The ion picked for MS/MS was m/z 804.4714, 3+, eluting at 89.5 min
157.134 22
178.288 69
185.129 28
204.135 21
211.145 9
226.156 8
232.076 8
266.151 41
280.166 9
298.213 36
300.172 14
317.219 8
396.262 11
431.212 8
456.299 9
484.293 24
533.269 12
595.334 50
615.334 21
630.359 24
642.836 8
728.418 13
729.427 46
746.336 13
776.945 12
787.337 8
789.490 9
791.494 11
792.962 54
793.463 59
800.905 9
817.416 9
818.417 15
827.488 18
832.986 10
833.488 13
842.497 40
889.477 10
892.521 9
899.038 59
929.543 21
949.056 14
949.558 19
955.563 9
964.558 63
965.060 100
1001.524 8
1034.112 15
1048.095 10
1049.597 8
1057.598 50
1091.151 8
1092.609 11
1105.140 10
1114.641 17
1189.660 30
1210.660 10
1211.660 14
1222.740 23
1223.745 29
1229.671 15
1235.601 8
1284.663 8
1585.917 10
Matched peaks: 965.06 (y_18^2 M+1), 964.56 (y_18^2), 899.04 (y_17^2), 793.46 (y_15^2 M+1), 792.96 (y_15^2), 1057.60 (y_19^2), 595.33 (y_11^2), 729.43 (y_7), 298.21 (b_3), 1189.66 (y_11), 1223.75 (b_11 M+1), 185.13 (b_2), 630.36 (y_6), 484.29 (b_4), 1222.74 (b_11), 157.13 (a_2), 929.54 (y_9), 204.14 (y_2), 615.33 (b_5), 827.49 (b_7), 300.17 (internal-LW), 833.49 (b_15-H2O^2 M+1), 728.42 (b_6), 1092.61 (y_10), 396.26 (internal-PKGL), 832.99 (b_15-H2O^2), 1048.10 (b_19^2), 1105.14 (y_20-H2O^2), 456.30 (a_4), 211.15 (internal-LP), 317.22 (y_3), 226.16 (internal-PK), 431.21 (internal-LWM)
Rank 1: AILWMIVPKGLPYSIVNQALGK
How sure: very high
Chemical formula: C115H187N27O27S
Theoretical neutral mass: 2410.3810 Da
Mass error: +4.7 ppm
Share of listed intensity explained: 67%
Bonds covered: 13 of 21
Species: Escherichia coli
Observed mass: 2410.392 Da

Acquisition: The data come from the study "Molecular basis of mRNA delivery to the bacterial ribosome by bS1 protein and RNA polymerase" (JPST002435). The material is from Escherichia coli. Sample details: fraction: peptide SEC fraction 7. Digestion: trypsin. The fragmentation method was HCD, and the measurements were made on Orbitrap Fusion Lumos.